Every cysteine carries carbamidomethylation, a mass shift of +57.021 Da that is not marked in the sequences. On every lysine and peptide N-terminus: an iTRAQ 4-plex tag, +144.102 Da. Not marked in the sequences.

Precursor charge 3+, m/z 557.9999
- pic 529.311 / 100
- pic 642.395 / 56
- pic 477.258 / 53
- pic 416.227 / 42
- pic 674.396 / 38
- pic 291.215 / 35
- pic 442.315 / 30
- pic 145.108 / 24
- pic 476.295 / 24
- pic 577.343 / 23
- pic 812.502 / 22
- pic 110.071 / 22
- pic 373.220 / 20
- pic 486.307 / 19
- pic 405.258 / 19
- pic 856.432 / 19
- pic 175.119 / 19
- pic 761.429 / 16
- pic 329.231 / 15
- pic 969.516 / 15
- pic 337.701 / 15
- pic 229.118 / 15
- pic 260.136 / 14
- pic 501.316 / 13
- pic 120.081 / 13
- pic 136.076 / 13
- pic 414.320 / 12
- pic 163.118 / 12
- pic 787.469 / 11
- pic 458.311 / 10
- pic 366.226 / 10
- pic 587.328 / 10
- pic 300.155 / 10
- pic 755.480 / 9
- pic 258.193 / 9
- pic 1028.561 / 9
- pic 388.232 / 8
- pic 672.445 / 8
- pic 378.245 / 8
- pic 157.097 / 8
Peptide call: EAALILGVSPTANK, secure
Molecular formula: C69[13C]6H130N18[15N]2O22; Calculated mass: 1670.9811 Da; Intensity explained: 55%; Protein: Mitochondrial import inner membrane translocase subunit TIM14 (Dnajc19, Q9CQV7); Taxon: Mus musculus; Measured neutral mass: 1670.978 Da; Residues the ladder does not order: E1-A3
Fragment annotation:
* 145.108 = tag ion
* 157.097 = internal GV
* 291.215 = y(1)
* 337.701 = y(5)^2
* 388.232 = a(3)
* 405.258 = y(2)
* 416.227 = b(3)
* 476.295 = y(3)
* 501.316 = a(4)
* 529.311 = b(4)
* 577.343 = y(4)
* 642.395 = b(5)
* 674.396 = y(5)
* 755.480 = b(6)
* 761.429 = y(6)
* 812.502 = b(7)

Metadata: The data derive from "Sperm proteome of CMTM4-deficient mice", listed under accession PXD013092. The origin of the sample is Mus musculus. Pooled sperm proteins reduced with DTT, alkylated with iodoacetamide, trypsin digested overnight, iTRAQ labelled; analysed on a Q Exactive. Recorded for this sample: material: sperm; itraq mix: Cmtm4 knockout and wild type. Digestion enzyme: trypsin. The instrument used was Q Exactive.